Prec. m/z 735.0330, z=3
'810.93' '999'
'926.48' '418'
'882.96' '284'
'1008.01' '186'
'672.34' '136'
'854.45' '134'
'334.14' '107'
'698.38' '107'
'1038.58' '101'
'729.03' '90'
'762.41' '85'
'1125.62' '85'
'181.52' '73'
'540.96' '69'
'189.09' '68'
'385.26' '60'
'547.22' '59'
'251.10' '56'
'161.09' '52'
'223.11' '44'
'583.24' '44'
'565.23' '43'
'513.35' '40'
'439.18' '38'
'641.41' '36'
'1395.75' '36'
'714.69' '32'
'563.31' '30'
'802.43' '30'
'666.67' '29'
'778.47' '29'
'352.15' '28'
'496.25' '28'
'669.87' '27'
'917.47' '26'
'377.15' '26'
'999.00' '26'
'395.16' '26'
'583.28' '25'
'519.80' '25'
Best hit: TSYSGSPGAGGGVSPYHQKPLR, 99%
PTMs: none
Bond coverage: 14 of 21
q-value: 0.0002
Species: Chlamydomonas reinhardtii
Precursor neutral mass: 2202.077 Da
Interpreted peaks: y16²⁺ (810.93); y19²⁺ (926.48); y18²⁺ (882.96); y20²⁺ (1008.01); y20³⁺ (672.34); y17²⁺ (854.45); b3-H2O (334.14); y13²⁺ (698.38); y8 (1038.58); parent-H2O³⁺ (729.03); y15²⁺ (762.41); y9 (1125.62); b2 (189.09); y3 (385.26); internal SY (251.10); a2 (161.09); internal SY-CO (223.11); b6 (583.24); b6-H2O (565.23); y4 (513.35); b4 (439.18); y5 (641.41); y13 (1395.75); y9²⁺ (563.31); y16-NH3²⁺ (802.43); y6 (778.47); b3 (352.15); y12²⁺ (669.87); y19-H2O²⁺ (917.47); y20-H2O²⁺ (999.00); internal SYSG (395.16); y8²⁺ (519.80)

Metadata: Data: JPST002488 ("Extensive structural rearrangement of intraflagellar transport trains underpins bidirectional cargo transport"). The sample was taken from Chlamydomonas reinhardtii. Conditions of this sample: strain: CC-4422 (dhc1b-3, mt+); genotype: dhc1b-3 temperature-sensitive dynein-2 heavy chain mutant; material: cilia; treatment: 34 °C for 10 hours, in situ DSSO cross-linking; medium: Tris-acetate-phosphate (TAP); extract: DSSO cross-linked peptides, size exclusion chromatography fraction; fraction: SEC C4. The proteins underwent trypsin digestion. Data acquired on Orbitrap Eclipse.